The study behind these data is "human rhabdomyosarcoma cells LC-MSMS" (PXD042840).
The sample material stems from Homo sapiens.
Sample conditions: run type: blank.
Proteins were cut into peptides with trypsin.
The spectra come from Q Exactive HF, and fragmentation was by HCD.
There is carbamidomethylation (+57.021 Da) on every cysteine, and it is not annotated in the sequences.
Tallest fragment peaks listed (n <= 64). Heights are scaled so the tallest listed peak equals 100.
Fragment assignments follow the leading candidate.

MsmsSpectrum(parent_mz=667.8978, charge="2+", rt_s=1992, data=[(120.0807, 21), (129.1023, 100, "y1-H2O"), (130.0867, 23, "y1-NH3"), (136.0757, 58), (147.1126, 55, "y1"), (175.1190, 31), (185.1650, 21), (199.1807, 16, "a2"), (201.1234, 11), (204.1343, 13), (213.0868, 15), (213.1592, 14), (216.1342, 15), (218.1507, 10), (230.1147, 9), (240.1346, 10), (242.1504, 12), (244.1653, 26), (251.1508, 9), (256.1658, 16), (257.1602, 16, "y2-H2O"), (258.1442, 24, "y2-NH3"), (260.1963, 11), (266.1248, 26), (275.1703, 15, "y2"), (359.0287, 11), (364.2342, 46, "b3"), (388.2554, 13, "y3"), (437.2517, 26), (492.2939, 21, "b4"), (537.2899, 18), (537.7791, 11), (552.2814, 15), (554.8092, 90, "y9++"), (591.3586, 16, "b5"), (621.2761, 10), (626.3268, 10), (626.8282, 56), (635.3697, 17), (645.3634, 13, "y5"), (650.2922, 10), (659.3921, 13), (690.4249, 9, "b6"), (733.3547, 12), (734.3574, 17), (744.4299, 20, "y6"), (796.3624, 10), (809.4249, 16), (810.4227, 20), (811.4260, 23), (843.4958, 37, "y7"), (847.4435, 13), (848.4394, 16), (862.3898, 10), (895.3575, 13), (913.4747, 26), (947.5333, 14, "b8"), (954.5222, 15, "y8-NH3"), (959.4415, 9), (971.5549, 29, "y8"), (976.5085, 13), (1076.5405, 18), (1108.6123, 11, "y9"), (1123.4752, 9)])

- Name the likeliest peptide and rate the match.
  LLHQVVEQLQK
Probability correct: 0.99
Could also be: n/a

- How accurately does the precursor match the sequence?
  Compared with the calculated m/z (667.8932), the error amounts to +6.9 ppm.

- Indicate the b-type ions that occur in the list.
  b3, b4, b5, b6 and b8.